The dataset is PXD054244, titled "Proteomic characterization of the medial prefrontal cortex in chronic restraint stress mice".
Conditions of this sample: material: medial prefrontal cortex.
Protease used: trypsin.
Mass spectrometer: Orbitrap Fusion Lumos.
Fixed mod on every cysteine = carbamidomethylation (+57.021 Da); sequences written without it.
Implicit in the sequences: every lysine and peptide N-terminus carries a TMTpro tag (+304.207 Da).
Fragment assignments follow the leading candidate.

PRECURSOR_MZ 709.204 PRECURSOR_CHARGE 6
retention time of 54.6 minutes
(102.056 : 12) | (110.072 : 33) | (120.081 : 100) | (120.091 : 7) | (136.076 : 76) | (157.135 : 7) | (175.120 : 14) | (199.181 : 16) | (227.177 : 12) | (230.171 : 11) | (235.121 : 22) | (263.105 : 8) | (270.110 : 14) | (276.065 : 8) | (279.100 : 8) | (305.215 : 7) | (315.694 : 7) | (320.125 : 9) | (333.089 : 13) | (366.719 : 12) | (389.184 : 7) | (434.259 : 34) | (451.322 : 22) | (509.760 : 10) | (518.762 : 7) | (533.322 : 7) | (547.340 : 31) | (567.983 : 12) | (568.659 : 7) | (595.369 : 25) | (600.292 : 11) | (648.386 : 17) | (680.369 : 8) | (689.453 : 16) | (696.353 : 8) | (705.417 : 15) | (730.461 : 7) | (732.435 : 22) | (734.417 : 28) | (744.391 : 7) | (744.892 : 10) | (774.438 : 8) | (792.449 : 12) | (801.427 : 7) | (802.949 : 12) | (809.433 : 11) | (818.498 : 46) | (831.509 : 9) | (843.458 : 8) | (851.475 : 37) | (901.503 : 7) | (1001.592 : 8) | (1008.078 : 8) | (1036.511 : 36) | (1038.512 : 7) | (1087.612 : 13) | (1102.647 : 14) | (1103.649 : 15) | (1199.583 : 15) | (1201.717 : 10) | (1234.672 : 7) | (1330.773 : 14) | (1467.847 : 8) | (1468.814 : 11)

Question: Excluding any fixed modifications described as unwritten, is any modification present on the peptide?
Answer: No modifications to list.

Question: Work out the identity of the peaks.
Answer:
y1	175.120
y5	595.369
y6	732.435
y6^2	366.719
y7	831.509
y9	1001.592
y10	1102.647
y11	1201.717
y12	1330.773
y13	1467.847
y13^2	734.417
y14^2	802.949
y15^2	851.475
y15^3	567.983
b1	434.259
b2	547.340
b3	648.386
b4	705.417
b5	792.449
b7	1036.511
b8	1199.583
b5-H2O	774.438
int. LL-CO	199.181
int. LL	227.177
int. PH	235.121
int. FD	263.105
int. CD	276.065
int. DY	279.100
int. DGF	320.125
int. CDG	333.089
int. PHHEV	600.292
imm. E	102.056
imm. H	110.072
imm. F	120.081
imm. Y	136.076
cleaved tag	305.215
y10 iso1	1103.649

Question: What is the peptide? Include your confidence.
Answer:
#1 ELTGSEDYLLLACDGFFDVVPHHEVTGLVHGHLLR 99%

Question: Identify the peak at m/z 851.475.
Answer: Peak at m/z 851.475, assigned y15^2: the last 15 residues (PHHEVTGLVHGHLLR), charge 2+.

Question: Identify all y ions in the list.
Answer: y1, y5, y6, y7, y9, y10, y11, y12, y13, y14 and y15.